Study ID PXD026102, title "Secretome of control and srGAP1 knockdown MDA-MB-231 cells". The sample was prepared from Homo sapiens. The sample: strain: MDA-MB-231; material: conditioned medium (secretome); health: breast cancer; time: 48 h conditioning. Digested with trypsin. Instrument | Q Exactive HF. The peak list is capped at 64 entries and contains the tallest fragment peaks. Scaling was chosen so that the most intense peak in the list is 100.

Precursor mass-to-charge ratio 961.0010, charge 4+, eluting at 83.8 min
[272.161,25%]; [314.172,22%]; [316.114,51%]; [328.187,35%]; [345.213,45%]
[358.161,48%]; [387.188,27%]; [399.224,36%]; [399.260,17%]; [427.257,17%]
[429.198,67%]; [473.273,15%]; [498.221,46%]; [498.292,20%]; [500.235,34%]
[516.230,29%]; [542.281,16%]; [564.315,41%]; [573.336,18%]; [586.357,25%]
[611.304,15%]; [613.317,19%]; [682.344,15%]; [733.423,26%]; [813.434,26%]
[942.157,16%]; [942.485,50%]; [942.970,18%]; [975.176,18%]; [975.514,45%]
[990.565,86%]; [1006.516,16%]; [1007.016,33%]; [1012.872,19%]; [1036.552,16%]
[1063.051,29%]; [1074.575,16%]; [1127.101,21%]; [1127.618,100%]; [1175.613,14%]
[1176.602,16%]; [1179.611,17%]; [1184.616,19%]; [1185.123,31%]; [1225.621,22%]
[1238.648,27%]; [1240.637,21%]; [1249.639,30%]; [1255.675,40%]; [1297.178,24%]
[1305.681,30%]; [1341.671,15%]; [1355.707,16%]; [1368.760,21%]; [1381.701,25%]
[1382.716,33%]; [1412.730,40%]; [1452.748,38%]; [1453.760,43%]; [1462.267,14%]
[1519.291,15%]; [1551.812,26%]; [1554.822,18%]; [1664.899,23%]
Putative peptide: unknown